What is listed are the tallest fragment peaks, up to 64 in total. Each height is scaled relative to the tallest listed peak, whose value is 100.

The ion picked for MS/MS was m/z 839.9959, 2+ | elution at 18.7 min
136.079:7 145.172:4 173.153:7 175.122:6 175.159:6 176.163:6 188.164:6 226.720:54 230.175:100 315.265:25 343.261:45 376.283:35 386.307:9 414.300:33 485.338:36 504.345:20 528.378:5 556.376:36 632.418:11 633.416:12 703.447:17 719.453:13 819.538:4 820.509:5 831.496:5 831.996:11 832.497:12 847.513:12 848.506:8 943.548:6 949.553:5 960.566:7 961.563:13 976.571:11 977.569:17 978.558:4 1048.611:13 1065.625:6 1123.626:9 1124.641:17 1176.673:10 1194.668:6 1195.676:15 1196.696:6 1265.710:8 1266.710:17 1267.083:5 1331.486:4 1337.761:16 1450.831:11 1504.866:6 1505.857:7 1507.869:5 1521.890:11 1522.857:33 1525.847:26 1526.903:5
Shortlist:
#1 [+229.1629]-LAAAYQEAQQK[+229.1629] [firm]
Formula: C69[13C]8H125N17[15N]2O22
Theoretical neutral mass: 1677.9456 Da
Matched intensity: 57%
Annotation:
| m/z | ion |
|---|---|
| 230.175 | cleaved tag |
| 343.261 | b1 |
| 485.338 | b3 |
| 556.376 | b4 |
| 376.283 | y1 |
| 414.300 | b2 |
| 315.265 | a1 |
| 504.345 | y2 |
| 703.447 | y4 |
| 719.453 | b5 |
| 832.497 | y5 |
| 847.513 | b6 |
| 976.571 | b7 |
| 632.418 | y3 |
| 1176.673 | y8-H2O |
| 1123.626 | y7 |
| 386.307 | a2 |
| 848.506 | b6 iso1 |
| 1265.710 | y9 |
| 960.566 | y6 |
| 136.079 | imm. Y |
| 943.548 | y6-NH3 |
| 1194.668 | y8 |
| 528.378 | a4 |
| 831.496 | precursor-NH3²⁺ |

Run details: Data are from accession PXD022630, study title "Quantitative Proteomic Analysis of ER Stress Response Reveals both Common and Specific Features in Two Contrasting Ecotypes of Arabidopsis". Organism of origin: Arabidopsis thaliana. Conditions of this sample: material: whole seedlings. Digestion was done with trypsin. The fragmentation method was HCD, and the measurements were made on Q Exactive.